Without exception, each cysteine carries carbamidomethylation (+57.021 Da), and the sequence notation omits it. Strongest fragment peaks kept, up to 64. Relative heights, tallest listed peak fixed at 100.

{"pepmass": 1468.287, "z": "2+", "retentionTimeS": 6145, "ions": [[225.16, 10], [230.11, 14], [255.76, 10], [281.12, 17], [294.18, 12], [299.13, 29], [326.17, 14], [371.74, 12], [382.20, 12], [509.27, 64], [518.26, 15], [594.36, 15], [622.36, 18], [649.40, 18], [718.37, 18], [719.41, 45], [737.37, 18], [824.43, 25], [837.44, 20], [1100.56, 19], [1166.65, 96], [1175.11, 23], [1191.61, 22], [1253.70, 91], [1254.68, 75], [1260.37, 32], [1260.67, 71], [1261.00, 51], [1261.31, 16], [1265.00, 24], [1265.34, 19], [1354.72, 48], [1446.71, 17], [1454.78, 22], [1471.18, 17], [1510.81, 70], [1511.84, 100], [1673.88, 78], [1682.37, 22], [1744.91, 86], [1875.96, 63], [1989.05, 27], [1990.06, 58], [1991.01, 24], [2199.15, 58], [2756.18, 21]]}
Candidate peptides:
1) EVPLPSNPILMAYGSISPSAYVLEIFK - 90%
Elemental formula: C138H215N29O39S | Monoisotopic mass: 2934.5453 Da | Explained intensity: 52% | Bonds covered: 11 of 26 | Order not fixed by the main ion series: E1-P3, L4-N7, P8-I9, G14-I16, P18-V22, L23-I25, F26-K27
Labelled peaks: 281.12 = internal-PSN-H2O | 294.18 = y2+ | 299.13 = internal-PSN | 326.17 = b3+ | 509.27 = internal-PLPSN | 518.26 = internal-PSAYV | 649.40 = y5+ | 737.37 = b7+ | 837.44 = y15++ | 1166.65 = y10+ | 1191.61 = y22-H2O++ | 1253.70 = y11+ | 1510.81 = y14+ | 1673.88 = y15+ | 1744.91 = y16+ | 1875.96 = y17+ | 1989.05 = y18+ | 1990.06 = y18+ isotope | 2199.15 = y20+

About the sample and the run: The analysed material came from Homo sapiens. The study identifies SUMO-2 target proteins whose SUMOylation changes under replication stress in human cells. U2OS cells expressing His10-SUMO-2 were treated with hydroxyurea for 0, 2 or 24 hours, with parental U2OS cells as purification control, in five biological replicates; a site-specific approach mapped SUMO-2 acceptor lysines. Recorded for this sample: strain: U2OS; treatment: hydroxyurea; time: 24 h; extract: His10-SUMO-2 conjugate purification (denaturing). Protease used: trypsin. Tandem mass spectra were obtained by HCD.